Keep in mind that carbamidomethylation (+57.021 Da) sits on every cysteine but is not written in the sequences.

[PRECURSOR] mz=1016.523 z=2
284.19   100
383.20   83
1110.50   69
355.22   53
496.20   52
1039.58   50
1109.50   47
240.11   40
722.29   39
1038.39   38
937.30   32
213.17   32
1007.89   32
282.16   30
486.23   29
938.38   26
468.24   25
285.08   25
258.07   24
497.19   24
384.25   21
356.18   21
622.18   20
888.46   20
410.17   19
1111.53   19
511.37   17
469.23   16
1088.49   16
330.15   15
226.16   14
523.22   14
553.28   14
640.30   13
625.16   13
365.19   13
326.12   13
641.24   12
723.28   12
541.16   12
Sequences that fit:
1) EKPDAVLGLATGGTPEGTYR [near certain]
PTMs: none
Theoretical neutral mass: 2031.0273 Da
Matched intensity: 38%
Precursor neutral mass: 2031.031 Da
Stretches of unproven order: E1-K2, D4-A5, L7-L9, G12-T14, G17-R20
Assigned peaks: 496.20: y4; 625.16: y5; 722.29: y6; 937.30: y9; 1038.39: y10; 1109.50: y11; 258.07: b2; 355.22: b3; 541.16: b5; 640.30: b6; 240.11: b2-H2O; 523.22: b5-H2O; 622.18: b6-H2O; 1007.89: prec-H2O(2+); 723.28: y6+i

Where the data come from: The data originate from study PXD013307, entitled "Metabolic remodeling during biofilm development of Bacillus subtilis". The biological material was derived from Bacillus subtilis subsp. subtilis NCIB 3610 = ATCC 6051 = DSM 10. Sample conditions: strain: NCIB 3610; material: pellicle biofilm cells; time: 32 h. The peptides result from digestion with trypsin. Peptides were fragmented with HCD. Expect fragment mass errors of up to 0.5 m/z.